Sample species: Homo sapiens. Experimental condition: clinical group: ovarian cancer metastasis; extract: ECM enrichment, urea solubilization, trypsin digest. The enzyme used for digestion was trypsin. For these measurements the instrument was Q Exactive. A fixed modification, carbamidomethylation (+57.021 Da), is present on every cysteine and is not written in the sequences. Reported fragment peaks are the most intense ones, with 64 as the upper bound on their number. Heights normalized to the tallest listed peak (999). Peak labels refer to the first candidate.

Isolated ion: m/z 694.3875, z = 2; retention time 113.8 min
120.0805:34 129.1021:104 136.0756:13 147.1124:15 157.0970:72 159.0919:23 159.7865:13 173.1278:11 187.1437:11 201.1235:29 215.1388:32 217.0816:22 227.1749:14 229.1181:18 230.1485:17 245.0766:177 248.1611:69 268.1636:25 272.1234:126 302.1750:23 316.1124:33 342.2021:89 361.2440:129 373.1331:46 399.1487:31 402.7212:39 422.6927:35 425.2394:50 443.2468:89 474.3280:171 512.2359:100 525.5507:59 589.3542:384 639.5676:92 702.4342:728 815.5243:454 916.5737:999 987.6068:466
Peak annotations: 916.5737 = y8, 702.4342 = y6, 987.6068 = y9, 815.5243 = y7, 589.3542 = y5, 245.0766 = int. DE, 474.3280 = y4, 361.2440 = y3, 272.1234 = b3, 129.1021 = a2, 443.2468 = int. TIID, 342.2021 = int. IID, 157.0970 = b2, 248.1611 = y2, 316.1124 = int. DEA, 215.1388 = int. TI, 201.1235 = int. ID-CO, 217.0816 = int. DE-CO, 229.1181 = int. ID, 230.1485 = y2-H2O, 147.1124 = y1, 227.1749 = int. II, 187.1437 = int. TI-CO
Possible peptides:
1. GVDEATIIDILTK (firm, 99%)
PTMs: none
Formula: C61H106N14O22
Cleavages seen: 11 of 12
From protein: Annexin A1 (ANXA1, P04083)
Organism: Homo sapiens
Measured neutral mass: 1386.760 Da
Residues whose order the peaks leave open: G1-V2